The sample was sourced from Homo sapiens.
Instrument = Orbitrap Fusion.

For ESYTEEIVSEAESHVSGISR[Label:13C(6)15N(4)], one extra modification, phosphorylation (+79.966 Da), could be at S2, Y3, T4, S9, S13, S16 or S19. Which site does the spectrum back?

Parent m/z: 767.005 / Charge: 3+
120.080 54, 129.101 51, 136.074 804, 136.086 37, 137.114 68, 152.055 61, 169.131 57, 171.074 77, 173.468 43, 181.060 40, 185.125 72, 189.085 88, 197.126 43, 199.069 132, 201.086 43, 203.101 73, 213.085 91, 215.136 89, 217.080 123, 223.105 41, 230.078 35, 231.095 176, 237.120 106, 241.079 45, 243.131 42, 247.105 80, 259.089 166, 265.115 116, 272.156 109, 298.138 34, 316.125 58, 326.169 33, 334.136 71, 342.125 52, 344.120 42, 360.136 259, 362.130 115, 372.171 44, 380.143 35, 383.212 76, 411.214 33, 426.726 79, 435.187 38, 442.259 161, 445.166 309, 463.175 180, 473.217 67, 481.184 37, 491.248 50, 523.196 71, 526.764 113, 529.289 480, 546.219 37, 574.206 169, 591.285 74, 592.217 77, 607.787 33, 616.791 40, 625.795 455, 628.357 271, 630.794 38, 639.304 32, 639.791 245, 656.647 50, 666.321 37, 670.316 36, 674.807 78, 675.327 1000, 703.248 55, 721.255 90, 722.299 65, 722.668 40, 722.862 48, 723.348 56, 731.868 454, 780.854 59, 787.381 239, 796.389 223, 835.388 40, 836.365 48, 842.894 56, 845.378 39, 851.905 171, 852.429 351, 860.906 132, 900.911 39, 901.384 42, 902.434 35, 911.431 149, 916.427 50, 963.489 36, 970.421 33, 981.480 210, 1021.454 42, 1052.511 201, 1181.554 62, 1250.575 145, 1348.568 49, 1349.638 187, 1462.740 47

A fit to y10^2+ at 526.764, y9 at 981.480 and y10 at 1052.511 is obtained with S9 and not with S13. On the basis of y14^2+ at 780.854, y15^2+ at 845.378 and y12 at 1348.568, the site that fits is S9, not T4. Checked against y14^2+ at 780.854, y15^2+ at 845.378 and y12 at 1348.568: S9 fits, no fit for Y3. The modification resides on S9; written in full, ESYTEEIVS[Phospho]EAESHVSGISR[Label:13C(6)15N(4)].

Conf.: confident, 99%
Peak labels: {"136.07": "imm. Y", "185.13": "y1", "189.09": "a2", "199.07": "b2-H2O", "201.09": "int. EA", "203.10": "int. TE-CO", "213.09": "int. TE-H2O", "215.14": "int. EI-CO", "217.08": "b2", "231.10": "int. TE", "237.12": "int. YT-CO", "241.08": "int. EE-H2O", "243.13": "int. EI", "247.11": "int. YT-H2O", "259.09": "int. EE", "265.12": "int. YT", "272.16": "y2", "342.13": "int. TEE-H2O", "360.14": "int. TEE", "362.13": "b3-H2O", "372.17": "int. EEI", "380.14": "b3", "383.21": "y7^2+", "426.73": "y8^2+", "442.26": "y4", "463.18": "b4-H2O", "473.22": "int. TEEI", "481.18": "b4", "491.25": "y9^2+", "523.20": "int. YTEE", "526.76": "y10^2+", "529.29": "y5", "591.29": "y11^2+", "592.22": "b5-H2O", "625.80": "y12-H3PO4^2+", "628.36": "y6", "675.33": "y13-H3PO4^2+", "721.26": "b6-H2O", "731.87": "y14-H3PO4^2+", "780.85": "y14^2+", "796.39": "y15-H3PO4^2+", "836.37": "y15-H2O^2+", "845.38": "y15^2+", "860.91": "y16-H3PO4^2+", "901.38": "y16-NH3^2+", "911.43": "y17-H3PO4^2+", "963.49": "y9-H2O", "981.48": "y9", "1052.51": "y10", "1181.55": "y11", "1250.58": "y12-H3PO4", "1348.57": "y12", "1349.64": "y13-H3PO4", "1462.74": "y14-H3PO4"}